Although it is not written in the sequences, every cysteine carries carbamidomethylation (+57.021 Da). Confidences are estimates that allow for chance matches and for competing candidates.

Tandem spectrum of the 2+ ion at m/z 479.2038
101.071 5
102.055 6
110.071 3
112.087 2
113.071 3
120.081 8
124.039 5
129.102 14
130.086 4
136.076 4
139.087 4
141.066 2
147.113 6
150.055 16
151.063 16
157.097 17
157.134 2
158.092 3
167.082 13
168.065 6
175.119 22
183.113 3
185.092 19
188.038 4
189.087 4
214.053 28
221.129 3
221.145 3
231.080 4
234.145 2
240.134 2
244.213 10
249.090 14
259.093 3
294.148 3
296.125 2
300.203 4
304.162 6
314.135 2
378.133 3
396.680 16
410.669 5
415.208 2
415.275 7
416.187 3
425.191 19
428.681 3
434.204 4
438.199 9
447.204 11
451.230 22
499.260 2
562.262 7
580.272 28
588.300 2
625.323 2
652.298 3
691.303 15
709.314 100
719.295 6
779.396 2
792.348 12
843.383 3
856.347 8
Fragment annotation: y5 = 709.314, y4 = 580.272, y3 = 451.230, y1 = 175.119, b2-64 = 185.092, y6-64^2 = 396.680, y5-18 = 691.303, b2 = 249.090, y6-64 = 792.348, parent-64^2 = 447.204, F immonium = 120.081, y6 = 856.347, y4-18 = 562.262, y2 = 304.162, E immonium = 102.055, b2-18 = 231.080, y3-17 = 434.204, y1-17 = 158.092, EE internal = 259.093, b3 = 378.133, y6^2 = 428.681, R-17 immonium = 112.087, b3-64 = 314.135
Proposed peptide: TM(+15.99)EEFER (0.99)
Modified residues: oxidation on M2
Molecular formula: C39H60N10O16S
Calculated monoisotopic mass: 956.3909 Da
Precursor error: +2.2 ppm
Share of listed intensity explained: 56%
Backbone bonds with an ion: 6 of 6
Protein match: SHSP domain-containing protein (EHI_184220, C4M9Z8)
Location: 82-88
Residues the ladder does not order: none

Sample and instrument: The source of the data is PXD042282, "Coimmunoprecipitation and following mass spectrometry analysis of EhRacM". The biological source of the sample is Entamoeba histolytica HM-1:IMSS. Sample details: strain: HM-1:IMSS; material: trophozoites; genotype: empty vector (pEhEx-HA mock); treatment: DSP crosslinking; medium: BIS medium; extract: anti-HA co-immunoprecipitation eluate. Cleavage enzyme: trypsin. Analysis was carried out on Orbitrap Fusion Lumos.